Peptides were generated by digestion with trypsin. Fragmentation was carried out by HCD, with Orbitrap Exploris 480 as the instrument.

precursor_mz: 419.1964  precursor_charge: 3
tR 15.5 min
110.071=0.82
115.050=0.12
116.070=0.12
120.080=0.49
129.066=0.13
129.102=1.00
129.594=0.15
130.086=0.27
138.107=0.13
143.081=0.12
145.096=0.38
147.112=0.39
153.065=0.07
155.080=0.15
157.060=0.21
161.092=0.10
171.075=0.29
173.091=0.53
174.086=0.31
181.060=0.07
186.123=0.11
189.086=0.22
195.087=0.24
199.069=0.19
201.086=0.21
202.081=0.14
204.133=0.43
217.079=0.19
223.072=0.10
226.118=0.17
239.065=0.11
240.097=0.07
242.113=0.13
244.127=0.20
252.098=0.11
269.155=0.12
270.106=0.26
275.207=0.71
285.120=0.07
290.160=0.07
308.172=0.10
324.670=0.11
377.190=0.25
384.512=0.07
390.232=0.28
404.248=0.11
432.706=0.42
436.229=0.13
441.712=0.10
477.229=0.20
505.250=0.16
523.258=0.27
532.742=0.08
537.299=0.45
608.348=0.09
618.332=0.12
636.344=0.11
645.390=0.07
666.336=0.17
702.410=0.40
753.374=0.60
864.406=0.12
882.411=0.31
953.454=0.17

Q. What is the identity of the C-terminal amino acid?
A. Residue: lysine (K).

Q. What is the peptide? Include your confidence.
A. NSTAESEFDKK (near certain, 99%)

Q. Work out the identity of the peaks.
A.
147.112  y1 +K
275.207  y2 +K
138.107  y2^2
390.232  y3 +D
537.299  y4 +F
269.155  y4^2
666.336  y5 +E
753.374  y6 +S
377.190  y6^2
882.411  y7 +E
441.712  y7^2
953.454  y8 +A
477.229  y8^2
202.081  b2 +NS
129.102  y1-18
130.086  y1-17
129.594  y2-17^2
324.670  y5-18^2
864.406  y7-18
432.706  y7-18^2
285.120  b3-18
174.086  a2
145.096  TA-28 internal
155.080  TA-18 internal
161.092  ST-28 internal
171.075  ST-18 internal
173.091  TA internal
189.086  ST internal
199.069  ES-18 internal
201.086  AE internal
217.079  ES internal
244.127  DK internal
120.080  immonium F

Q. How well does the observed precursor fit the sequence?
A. Against the calculated m/z of 419.1982, the error is -4.3 ppm.